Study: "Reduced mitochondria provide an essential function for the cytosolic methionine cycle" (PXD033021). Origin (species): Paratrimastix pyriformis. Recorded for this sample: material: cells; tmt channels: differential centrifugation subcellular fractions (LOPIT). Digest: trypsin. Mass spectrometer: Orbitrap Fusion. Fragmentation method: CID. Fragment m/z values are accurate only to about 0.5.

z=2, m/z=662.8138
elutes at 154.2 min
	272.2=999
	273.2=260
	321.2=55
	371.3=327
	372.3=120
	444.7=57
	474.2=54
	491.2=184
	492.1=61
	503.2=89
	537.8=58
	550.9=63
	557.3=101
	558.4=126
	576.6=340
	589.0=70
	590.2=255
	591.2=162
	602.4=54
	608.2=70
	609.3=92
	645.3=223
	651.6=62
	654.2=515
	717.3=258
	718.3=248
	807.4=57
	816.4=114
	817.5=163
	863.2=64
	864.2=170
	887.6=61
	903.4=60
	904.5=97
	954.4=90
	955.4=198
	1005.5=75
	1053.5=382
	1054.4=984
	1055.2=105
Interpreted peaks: 272.2 y2; 321.2 b2; 371.3 y3; 372.3 y3 isotope; 491.2 b4-H2O; 492.1 b4-H2O isotope; 557.3 y4; 576.6 y9^2+; 590.2 b5-H2O; 608.2 b5; 654.2 precursor-H2O^2+; 717.3 y5; 816.4 y6; 903.4 y7; 954.4 b7; 1053.5 b8
Peptide: [+42.0106]-MFTSVC[+57.0215]WVPR
Estimated probability: 0.99
Not ruled out: none
Modified residues: acetylation on the N-terminus and carbamidomethylation on C6 | Theoretical neutral mass: 1323.6104 Da | Share of listed intensity explained: 52% | Bond coverage: 8 of 9 | Organism: Paratrimastix pyriformis | Observed mass: 1323.613 Da | Order not shown by the fragments: P9-R10